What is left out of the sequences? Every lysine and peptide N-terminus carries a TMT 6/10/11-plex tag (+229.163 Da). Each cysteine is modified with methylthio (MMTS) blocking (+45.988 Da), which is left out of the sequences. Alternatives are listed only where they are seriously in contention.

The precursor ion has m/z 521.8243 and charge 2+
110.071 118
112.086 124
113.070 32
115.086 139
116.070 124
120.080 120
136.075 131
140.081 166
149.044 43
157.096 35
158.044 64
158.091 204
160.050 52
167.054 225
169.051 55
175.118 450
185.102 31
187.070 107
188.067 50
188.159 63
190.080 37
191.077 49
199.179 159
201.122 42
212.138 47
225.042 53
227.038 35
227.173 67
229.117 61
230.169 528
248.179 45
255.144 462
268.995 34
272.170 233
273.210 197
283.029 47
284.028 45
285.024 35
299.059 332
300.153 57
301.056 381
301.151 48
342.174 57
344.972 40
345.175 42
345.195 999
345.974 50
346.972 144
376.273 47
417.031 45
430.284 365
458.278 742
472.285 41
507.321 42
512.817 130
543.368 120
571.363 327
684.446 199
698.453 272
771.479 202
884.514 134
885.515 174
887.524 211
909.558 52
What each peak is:
- 112.086: immonium R-NH3
- 158.091: y1-NH3
- 175.118: y1
- 199.179: int(LI-CO)
- 201.122: int(LS)
- 227.173: int(LI)
- 230.169: tag ion
- 255.144: y2-NH3
- 272.170: y2
- 342.174: y3-NH3
- 345.195: b1
- 430.284: a2
- 458.278: b2
- 472.285: y4
- 512.817: prec-H2O^2
- 543.368: a3
- 571.363: b3
- 684.446: b4
- 698.453: y6
- 771.479: b5
Suggested sequence: DLILSPR [firm, 99%]
PTMs: only the fixed ones
Formula: C44[13C]4H84N11[15N]O13
Calculated monoisotopic mass: 1041.6385 Da
Error: -4.3 ppm
Share of listed intensity explained: 59%
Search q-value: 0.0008
Precursor neutral mass: 1041.634 Da

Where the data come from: Organisms in this study: Mus musculus and Rattus norvegicus. Cleavage enzyme: trypsin. The instrument was Q Exactive HF.